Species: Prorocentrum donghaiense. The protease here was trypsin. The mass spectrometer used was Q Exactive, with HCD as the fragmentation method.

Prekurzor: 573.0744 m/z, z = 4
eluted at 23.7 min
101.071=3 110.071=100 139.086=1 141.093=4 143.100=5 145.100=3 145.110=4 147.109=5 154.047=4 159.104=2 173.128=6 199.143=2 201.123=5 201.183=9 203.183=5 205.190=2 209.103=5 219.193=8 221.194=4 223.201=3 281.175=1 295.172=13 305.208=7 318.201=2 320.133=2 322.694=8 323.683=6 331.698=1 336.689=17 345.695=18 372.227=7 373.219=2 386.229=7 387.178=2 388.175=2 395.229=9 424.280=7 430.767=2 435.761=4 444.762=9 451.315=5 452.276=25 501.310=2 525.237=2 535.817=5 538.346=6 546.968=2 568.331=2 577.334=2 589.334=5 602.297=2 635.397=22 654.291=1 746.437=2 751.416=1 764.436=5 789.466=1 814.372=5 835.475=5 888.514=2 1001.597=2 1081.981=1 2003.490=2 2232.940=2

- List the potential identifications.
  {"[iTRAQ8plex]-FHTVVISTQHAEPSK[iTRAQ8plex]": "very high, 99%"}

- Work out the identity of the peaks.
  101.071 = imm(Q) | 110.071 = imm(H) | 173.128 = int(TV-28) | 199.143 = int(VV) | 201.123 = int(TV) | 209.103 = int(HA) | 295.172 = b2^2 | 305.208 = whole tag | 318.201 = y3^2 | 336.689 = b3-18^2 | 345.695 = b3^2 | 386.229 = b4-18^2 | 395.229 = b4^2 | 424.280 = a1 | 435.761 = b5-18^2 | 444.762 = b5^2 | 451.315 = y1 | 452.276 = b1 | 501.310 = b6^2 | 535.817 = b7-18^2 | 538.346 = y2 | 589.334 = b2 | 635.397 = y3 | 746.437 = y4-18 | 764.436 = y4 | 835.475 = y5 | 888.514 = b5 | 1001.597 = b6

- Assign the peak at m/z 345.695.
  m/z 345.695 is labelled b3^2, which refers to the first 3 residues (FHT), charge 2+.

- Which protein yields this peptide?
  methionine adenosyltransferase (PCOR1329_LOCUS21672, A0ABN9RNG5, Prorocentrum cordatum), residues 206 to 220; the same sequence is also encoded elsewhere (other genes: 4).

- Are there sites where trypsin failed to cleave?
  There are none.

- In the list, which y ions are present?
  y1, y2, y3, y4 and y5.